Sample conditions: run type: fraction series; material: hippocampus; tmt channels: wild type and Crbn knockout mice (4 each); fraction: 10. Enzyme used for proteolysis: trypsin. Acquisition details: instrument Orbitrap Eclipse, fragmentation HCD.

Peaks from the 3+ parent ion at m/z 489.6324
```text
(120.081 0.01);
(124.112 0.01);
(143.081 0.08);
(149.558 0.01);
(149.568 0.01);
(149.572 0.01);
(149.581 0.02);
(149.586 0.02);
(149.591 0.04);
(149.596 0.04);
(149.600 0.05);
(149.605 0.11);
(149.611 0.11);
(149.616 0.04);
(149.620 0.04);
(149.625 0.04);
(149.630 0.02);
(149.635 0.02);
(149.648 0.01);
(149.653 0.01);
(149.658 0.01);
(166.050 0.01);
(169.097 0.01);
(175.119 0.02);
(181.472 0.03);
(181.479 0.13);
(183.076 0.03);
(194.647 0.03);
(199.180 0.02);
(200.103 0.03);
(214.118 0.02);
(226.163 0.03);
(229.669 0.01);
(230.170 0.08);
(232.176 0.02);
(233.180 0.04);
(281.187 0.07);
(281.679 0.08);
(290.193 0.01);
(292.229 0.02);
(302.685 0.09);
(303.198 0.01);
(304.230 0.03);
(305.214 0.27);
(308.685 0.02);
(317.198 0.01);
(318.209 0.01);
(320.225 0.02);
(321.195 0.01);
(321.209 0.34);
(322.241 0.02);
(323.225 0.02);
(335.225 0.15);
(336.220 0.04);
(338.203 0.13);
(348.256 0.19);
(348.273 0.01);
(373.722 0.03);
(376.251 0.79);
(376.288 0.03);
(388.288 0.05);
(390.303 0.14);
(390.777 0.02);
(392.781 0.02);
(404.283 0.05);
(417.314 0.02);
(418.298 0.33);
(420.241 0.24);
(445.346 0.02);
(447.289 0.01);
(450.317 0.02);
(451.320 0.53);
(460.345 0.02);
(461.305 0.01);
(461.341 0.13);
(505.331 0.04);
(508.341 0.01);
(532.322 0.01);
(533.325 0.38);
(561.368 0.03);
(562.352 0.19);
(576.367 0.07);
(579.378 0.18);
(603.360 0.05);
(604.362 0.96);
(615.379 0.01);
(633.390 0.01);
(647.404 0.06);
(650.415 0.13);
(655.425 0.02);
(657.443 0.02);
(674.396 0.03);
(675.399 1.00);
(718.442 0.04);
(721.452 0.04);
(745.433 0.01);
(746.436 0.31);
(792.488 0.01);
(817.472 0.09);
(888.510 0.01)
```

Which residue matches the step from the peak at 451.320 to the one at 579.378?
The gap amounts to 128.058; the matching residue is glutamine (Q) at residue mass 128.059.

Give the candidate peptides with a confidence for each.
- [TMTpro]-DLAAAAAQK[TMTpro] - secure, 99%

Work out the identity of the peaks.
ion	m/z
int AA	143.08
int AQ	200.10
int AAA	214.12
y1²⁺	226.16
y2-NH3²⁺	281.68
y2²⁺	290.19
intact tag	305.21
y3-NH3²⁺	317.20
b1	420.24
y1	451.32
a2	505.33
b2	533.33
y2-H2O	561.37
y2-NH3	562.35
a3	576.37
y2	579.38
b3	604.36
y3-NH3	633.39
a4	647.40
y3	650.42
b4	675.40
a5	718.44
y4	721.45
b5	746.44
y5	792.49
b6	817.47
b7	888.51

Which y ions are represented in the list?
y1, y2, y3, y4 and y5.